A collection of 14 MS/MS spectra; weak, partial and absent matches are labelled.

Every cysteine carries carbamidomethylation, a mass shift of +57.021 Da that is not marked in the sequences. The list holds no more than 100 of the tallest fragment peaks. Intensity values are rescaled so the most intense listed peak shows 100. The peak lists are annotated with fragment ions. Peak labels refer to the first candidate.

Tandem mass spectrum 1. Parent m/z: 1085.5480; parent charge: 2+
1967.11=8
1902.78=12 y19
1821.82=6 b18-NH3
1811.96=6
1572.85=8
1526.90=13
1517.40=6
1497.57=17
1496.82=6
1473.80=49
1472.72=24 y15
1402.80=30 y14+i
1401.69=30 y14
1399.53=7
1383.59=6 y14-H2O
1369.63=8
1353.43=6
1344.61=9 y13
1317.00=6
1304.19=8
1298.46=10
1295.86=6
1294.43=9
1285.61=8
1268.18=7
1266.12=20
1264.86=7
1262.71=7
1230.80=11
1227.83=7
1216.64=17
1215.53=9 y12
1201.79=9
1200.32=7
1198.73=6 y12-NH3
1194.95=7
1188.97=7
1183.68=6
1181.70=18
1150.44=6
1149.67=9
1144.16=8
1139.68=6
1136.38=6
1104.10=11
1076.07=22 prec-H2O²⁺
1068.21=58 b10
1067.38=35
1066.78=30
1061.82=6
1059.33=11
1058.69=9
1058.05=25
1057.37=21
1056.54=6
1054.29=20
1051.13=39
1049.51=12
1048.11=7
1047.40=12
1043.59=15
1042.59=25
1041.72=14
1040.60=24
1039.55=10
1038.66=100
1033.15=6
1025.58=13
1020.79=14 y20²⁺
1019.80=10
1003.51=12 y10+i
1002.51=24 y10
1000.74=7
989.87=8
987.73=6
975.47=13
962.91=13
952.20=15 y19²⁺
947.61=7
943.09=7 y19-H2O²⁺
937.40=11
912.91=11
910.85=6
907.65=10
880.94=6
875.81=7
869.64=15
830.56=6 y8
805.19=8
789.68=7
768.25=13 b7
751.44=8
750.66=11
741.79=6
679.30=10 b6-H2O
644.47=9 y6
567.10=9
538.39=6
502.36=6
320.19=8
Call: EHGPYIAGENVTAADLSLSPK via the M+1 peak (prob. 99%)
Intensity explained: 24%; From protein: GST N-terminal domain-containing protein (KP509_22G075700, A0A8T2S6J9); Position in protein: 216-236

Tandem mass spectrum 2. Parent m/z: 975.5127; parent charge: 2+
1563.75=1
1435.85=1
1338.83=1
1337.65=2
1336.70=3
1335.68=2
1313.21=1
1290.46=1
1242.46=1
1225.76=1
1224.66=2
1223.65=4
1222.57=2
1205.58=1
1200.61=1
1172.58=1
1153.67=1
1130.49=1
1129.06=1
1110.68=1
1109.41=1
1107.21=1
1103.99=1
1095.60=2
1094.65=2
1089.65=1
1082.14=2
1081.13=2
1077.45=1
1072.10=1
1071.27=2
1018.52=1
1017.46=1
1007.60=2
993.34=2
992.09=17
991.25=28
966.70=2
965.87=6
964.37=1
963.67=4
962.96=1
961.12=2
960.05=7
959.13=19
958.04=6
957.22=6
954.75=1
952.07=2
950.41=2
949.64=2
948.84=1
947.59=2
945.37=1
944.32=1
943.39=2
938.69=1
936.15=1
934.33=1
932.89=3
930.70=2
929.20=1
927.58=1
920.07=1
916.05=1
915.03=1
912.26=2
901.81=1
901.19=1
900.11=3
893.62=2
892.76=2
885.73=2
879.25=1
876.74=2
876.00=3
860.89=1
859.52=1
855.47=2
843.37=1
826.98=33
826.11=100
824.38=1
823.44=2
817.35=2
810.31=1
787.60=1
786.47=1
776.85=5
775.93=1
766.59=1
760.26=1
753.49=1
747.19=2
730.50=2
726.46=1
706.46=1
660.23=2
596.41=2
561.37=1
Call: QSGIQVIESGGADLVVYGR via the M+2 peak (prob. 40%); alternatively something unlisted (prob. 60%)

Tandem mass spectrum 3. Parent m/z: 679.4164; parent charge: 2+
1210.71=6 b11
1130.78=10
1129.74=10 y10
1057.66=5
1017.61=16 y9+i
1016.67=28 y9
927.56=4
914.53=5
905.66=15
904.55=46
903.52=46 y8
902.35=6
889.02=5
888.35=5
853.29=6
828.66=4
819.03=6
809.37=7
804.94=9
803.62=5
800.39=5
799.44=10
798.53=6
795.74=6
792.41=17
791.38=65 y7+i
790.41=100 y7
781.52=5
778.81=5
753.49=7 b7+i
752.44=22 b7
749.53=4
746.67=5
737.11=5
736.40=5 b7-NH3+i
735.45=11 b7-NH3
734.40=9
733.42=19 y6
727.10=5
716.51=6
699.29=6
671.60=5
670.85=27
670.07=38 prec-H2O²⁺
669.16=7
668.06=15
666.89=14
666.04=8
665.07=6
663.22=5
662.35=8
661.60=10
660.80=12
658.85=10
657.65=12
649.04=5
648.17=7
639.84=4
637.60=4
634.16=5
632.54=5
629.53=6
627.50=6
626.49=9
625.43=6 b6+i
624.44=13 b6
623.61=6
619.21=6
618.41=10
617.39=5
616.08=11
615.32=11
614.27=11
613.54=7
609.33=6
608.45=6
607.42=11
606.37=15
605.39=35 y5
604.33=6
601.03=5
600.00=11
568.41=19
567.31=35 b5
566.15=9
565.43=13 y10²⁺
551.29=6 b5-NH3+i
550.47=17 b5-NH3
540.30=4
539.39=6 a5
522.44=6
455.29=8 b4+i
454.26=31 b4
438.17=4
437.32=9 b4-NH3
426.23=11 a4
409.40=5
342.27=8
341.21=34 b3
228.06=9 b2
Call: LNLLIGQPFTLK via the M+1 peak (prob. 99%)
Intensity explained: 50%; From protein: alpha-glucosidase (KP509_08G047500, A0A8T2U6J1); Position in protein: 866-877

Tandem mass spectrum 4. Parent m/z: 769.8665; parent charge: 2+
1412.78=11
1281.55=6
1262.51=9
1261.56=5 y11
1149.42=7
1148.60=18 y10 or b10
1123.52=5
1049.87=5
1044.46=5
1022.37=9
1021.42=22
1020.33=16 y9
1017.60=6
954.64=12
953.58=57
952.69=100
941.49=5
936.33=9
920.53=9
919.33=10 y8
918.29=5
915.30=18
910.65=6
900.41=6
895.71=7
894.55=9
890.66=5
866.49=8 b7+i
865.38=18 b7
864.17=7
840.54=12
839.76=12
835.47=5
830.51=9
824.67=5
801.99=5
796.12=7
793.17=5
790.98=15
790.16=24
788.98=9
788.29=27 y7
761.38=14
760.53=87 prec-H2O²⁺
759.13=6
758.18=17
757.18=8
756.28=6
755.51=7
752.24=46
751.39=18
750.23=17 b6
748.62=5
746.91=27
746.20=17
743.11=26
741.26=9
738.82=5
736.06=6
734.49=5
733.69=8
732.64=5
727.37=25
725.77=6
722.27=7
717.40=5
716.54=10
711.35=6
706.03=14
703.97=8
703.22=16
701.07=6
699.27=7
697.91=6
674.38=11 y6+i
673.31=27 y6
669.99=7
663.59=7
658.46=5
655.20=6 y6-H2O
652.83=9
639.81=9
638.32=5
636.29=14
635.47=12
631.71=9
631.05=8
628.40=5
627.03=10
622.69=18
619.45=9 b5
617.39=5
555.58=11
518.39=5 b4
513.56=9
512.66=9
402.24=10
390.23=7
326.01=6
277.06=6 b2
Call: LYIQTMDPADENK via the M+1 peak (prob. 99%)
Intensity explained: 22%; From protein: Catalase (KP509_22G053600, A0A8T2S690); Position in protein: 269-281

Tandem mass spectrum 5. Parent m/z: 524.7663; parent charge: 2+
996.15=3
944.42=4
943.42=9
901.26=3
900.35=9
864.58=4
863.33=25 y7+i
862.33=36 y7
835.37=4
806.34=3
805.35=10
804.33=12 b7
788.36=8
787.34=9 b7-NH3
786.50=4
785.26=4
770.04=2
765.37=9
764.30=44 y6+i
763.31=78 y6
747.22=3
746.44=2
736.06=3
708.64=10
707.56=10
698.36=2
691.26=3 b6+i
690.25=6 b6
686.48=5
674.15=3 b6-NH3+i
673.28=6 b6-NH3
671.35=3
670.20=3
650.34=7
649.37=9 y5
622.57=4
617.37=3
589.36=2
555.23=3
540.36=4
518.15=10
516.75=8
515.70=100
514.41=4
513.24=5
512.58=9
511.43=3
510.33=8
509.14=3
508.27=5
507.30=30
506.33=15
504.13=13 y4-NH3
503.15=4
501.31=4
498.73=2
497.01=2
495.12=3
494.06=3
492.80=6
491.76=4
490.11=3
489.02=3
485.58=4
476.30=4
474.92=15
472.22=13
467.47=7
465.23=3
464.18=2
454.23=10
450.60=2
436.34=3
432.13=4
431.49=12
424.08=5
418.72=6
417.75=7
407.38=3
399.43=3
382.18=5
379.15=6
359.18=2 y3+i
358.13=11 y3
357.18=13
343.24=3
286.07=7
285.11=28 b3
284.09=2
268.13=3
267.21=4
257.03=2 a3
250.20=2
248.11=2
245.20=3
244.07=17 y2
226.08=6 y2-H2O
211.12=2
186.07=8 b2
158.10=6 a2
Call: NAVNQYNPK via the M+1 peak (prob. 99%)
Intensity explained: 38%; From protein: histidinol-phosphate transaminase (KP509_18G077900, A0A8T2SR90); Position in protein: 192-200

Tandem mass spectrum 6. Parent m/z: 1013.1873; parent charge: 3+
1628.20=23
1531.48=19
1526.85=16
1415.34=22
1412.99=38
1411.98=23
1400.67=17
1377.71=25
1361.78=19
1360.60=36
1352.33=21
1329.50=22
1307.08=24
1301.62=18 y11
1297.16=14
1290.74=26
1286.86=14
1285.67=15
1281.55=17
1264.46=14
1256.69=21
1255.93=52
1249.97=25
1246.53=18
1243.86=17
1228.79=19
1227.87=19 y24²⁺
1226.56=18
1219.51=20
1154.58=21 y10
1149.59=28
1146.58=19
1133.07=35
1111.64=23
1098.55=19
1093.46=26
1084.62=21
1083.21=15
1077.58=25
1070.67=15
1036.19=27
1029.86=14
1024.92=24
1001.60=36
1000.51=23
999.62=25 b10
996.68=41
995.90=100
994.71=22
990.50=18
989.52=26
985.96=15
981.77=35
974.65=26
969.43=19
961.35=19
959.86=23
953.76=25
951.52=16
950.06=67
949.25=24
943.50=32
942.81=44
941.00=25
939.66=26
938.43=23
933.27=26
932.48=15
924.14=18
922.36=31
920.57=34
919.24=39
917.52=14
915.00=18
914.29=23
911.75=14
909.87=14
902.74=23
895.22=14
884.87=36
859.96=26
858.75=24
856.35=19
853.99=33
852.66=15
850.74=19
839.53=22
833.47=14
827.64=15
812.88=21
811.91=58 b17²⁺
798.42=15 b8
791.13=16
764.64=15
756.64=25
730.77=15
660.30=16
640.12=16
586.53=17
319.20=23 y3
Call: RVDLVTGGSNLLAGGDPLFADNLFQFGDK via the M+1 peak (prob. 50%); alternatively RVDLVTGGSN[+0.9840]LLAGGDPLFADNLFQFGDK (prob. 5%); alternatively something unlisted (prob. 45%)

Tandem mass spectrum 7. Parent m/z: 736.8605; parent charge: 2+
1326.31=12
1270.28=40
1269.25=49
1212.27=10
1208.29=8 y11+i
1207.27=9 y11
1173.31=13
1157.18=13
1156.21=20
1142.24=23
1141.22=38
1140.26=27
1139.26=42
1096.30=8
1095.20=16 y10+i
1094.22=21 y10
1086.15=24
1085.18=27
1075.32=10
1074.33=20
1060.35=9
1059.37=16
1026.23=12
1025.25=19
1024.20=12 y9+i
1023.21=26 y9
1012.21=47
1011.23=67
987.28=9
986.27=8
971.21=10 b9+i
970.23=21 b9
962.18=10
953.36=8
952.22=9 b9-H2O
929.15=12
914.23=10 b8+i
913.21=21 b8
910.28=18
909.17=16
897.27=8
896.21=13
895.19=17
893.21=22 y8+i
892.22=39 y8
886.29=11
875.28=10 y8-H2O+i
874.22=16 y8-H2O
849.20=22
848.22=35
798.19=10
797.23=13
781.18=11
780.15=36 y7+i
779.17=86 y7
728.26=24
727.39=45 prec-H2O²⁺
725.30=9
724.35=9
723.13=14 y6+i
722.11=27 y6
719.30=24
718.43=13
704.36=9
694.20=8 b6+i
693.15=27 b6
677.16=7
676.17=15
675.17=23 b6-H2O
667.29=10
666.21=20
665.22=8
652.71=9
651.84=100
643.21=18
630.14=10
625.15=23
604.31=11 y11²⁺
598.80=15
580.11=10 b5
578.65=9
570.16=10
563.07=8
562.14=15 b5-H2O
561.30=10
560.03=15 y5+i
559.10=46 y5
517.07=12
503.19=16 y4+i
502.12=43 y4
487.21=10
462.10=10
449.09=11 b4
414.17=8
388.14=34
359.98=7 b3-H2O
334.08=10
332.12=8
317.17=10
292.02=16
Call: YTIAMLGYGPEEK via the M+1 peak (prob. 99%)
Intensity explained: 36%; From protein: Lactoylglutathione lyase (KP509_04G088800, A0A8T2V280); Position in protein: 273-285

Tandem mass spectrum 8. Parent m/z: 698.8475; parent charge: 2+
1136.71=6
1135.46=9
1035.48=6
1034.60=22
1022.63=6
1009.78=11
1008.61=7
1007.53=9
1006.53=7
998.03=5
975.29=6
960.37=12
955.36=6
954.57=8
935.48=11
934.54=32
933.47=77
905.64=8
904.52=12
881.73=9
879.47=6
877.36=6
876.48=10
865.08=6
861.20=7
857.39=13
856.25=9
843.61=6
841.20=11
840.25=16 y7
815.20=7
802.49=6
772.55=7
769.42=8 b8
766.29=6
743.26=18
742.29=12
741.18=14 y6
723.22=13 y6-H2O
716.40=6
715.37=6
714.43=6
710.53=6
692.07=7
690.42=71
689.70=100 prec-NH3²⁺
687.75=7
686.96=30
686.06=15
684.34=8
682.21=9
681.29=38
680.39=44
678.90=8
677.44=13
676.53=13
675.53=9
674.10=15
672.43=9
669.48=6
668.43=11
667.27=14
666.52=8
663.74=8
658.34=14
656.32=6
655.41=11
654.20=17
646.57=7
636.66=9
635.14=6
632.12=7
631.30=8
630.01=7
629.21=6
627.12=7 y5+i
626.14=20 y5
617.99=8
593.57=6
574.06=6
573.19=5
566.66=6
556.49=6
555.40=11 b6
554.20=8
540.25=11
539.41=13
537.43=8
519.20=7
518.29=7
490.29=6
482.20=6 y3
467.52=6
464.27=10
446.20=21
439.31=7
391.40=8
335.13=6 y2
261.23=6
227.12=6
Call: ALVSALVDSGM[+15.9949]CR via the M+2 peak (prob. 99%)
Intensity explained: 16%; From protein: Survival protein SurE-like phosphatase/nucleotidase domain-containing protein (KP509_18G063200, A0A8T2SQ37); Position in protein: 36-48

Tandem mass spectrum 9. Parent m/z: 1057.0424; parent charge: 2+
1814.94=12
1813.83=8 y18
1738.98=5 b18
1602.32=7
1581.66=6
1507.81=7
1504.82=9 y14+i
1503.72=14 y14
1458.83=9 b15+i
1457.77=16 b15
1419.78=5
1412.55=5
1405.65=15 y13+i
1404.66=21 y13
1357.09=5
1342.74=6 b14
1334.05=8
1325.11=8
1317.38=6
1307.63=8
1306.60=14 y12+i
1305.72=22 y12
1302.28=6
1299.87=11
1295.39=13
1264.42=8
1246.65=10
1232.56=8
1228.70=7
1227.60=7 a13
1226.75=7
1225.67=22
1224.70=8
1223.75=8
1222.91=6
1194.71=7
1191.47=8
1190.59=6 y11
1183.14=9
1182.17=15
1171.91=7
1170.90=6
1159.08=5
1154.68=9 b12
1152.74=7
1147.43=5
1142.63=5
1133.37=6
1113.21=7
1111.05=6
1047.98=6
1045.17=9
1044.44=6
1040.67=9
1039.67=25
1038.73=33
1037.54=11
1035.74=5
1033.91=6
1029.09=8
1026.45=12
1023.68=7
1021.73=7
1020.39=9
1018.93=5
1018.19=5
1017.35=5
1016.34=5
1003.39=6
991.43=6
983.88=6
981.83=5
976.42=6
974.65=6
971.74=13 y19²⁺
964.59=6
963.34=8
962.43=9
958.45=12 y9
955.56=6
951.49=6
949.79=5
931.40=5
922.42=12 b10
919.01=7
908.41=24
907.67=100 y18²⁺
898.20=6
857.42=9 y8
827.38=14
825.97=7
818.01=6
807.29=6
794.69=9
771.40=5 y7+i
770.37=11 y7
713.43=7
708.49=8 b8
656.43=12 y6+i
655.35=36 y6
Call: GLQPGGVVVDMTTSDPALAQR via the M+1 peak (prob. 99%)
Intensity explained: 38%; From protein: Uncharacterized protein (KP509_31G035600, A0A8T2QX15); Position in protein: 151-171

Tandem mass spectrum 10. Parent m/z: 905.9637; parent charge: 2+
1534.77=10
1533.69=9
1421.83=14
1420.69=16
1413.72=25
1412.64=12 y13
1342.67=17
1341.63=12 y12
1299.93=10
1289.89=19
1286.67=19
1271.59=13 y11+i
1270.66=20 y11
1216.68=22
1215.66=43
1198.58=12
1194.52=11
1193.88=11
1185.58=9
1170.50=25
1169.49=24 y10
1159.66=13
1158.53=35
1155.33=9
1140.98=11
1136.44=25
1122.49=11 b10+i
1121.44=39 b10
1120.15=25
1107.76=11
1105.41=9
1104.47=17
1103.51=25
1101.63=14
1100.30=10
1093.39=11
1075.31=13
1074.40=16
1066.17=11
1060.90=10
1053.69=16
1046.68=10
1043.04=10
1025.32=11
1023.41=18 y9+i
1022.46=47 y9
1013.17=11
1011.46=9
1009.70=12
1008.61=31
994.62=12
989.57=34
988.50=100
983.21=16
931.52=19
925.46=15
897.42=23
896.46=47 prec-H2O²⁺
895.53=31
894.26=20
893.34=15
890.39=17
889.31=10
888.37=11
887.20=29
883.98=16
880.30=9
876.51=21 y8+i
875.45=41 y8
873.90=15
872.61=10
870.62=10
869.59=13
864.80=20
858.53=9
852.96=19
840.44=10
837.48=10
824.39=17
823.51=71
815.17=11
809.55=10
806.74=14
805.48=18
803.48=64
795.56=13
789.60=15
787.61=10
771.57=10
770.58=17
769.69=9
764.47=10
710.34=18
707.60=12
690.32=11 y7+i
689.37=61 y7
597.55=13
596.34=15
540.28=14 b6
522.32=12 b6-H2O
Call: NGLIAATFFWPGSDVSK via the M+1 peak (prob. 90%)
Intensity explained: 21%; From protein: Uncharacterized protein (KP509_36G002700, A0A8T2Q9U9); Position in protein: 209-225

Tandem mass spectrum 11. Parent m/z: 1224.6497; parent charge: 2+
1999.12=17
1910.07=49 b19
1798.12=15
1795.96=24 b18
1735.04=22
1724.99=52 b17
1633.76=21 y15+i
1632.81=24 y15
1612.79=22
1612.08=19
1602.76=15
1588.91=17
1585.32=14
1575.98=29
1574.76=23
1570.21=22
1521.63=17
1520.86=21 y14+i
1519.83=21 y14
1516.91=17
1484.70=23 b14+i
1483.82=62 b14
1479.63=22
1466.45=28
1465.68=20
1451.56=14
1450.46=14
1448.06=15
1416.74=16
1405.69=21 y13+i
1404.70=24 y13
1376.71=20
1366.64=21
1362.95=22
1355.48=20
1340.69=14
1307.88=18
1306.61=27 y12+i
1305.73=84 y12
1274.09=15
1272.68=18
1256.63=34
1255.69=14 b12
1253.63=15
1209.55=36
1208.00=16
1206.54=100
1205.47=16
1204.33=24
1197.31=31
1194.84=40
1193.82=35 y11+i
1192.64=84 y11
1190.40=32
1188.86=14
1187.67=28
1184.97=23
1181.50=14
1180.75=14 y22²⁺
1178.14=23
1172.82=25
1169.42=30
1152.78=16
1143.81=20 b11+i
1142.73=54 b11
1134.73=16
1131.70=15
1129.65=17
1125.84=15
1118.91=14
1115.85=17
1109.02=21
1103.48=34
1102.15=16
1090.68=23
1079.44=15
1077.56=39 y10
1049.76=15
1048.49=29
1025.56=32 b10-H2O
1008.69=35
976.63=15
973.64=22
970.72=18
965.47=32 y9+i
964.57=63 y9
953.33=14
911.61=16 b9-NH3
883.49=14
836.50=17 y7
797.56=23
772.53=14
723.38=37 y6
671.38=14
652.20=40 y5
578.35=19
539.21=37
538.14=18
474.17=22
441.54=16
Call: SGLSQQTLLDVLDLGAIANPM[+15.9949]FK via the M+1 peak (prob. 99%)
Intensity explained: 38%; From protein: Uncharacterized protein (KP509_38G018500, A0A8T2Q2X5); Position in protein: 194-216

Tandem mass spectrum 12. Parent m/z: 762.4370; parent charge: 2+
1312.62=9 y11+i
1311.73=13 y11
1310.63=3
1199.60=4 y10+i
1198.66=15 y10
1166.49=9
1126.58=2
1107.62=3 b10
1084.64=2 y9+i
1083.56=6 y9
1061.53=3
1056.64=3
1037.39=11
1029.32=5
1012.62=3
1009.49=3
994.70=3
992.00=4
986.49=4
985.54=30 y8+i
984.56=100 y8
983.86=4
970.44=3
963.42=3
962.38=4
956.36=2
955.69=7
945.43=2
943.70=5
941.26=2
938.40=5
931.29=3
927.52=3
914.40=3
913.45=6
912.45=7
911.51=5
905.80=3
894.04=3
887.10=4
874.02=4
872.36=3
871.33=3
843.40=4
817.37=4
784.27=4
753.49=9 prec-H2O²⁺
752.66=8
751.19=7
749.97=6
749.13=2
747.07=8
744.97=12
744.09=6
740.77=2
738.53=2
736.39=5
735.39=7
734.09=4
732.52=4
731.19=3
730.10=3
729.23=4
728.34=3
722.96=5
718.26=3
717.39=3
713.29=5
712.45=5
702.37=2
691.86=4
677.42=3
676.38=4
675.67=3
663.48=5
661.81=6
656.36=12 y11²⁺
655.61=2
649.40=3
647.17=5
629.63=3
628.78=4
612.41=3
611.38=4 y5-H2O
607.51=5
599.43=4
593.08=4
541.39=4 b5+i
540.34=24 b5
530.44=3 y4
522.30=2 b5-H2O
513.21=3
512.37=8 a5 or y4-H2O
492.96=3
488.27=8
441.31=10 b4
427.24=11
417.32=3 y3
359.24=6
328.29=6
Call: IVLDVPEEVLIER (prob. 99%)
Intensity explained: 42%; From protein: adenylate kinase (KP509_13G038800, A0A8T2TKA4); Position in protein: 193-205; Specificity: one end was not made by the enzyme

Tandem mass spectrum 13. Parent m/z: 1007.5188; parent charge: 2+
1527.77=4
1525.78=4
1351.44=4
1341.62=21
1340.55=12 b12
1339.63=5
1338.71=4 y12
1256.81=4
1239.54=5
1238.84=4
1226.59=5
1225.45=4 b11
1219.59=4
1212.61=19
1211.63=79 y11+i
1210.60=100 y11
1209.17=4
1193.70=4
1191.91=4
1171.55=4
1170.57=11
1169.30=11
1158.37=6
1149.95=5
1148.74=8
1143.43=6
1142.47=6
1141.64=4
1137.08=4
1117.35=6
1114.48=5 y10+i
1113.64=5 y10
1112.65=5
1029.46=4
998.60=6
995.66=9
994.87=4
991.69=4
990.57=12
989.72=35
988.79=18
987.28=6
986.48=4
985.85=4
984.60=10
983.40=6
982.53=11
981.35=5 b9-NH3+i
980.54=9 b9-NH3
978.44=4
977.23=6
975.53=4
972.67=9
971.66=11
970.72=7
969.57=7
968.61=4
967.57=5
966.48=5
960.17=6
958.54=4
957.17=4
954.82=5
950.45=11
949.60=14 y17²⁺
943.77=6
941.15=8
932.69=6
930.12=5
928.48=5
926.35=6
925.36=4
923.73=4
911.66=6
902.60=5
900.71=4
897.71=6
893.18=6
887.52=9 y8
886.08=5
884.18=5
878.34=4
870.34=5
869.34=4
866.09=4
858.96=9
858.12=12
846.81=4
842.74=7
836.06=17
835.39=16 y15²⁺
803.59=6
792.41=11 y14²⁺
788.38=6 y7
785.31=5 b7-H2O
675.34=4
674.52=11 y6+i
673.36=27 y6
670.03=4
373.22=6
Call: DIDSPFKPPEVDGINITR via the M+1 peak (prob. 98%)
Intensity explained: 37%; From protein: Diphosphomevalonate decarboxylase (KP509_03G050200, A0A8T2V3X2); Position in protein: 364-381

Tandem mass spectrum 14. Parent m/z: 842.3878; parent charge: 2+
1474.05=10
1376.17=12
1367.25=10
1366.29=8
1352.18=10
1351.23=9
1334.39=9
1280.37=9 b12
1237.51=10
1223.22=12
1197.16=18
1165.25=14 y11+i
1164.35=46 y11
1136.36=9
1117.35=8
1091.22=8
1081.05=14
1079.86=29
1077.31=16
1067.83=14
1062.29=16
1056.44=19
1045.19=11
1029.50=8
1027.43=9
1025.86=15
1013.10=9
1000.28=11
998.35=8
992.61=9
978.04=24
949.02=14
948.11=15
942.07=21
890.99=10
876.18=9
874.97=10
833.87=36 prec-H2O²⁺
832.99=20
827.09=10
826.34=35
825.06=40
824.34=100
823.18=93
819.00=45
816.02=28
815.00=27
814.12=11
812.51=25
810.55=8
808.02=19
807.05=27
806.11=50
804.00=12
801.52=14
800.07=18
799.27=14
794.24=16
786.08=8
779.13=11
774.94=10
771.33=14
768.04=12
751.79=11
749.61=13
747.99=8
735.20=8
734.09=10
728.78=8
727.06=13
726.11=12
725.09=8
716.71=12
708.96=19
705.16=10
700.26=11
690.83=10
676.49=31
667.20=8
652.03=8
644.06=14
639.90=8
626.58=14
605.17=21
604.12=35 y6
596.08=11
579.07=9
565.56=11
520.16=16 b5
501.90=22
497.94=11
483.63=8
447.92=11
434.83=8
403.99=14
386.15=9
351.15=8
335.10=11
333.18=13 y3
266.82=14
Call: TN[+0.9840]TTTSETNESLASAR (prob. 90%)
Intensity explained: 10%; From protein: NADH:flavin oxidoreductase/NADH oxidase N-terminal domain-containing protein (KP509_04G057800, A0A8T2V0P9); Position in protein: 340-355

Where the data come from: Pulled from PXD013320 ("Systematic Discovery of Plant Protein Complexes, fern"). Sampled organism(s): Ceratopteris richardii. The peptides result from digestion with trypsin. The mass spectrometer was Orbitrap Fusion. Fragment tolerance: 0.5 m/z.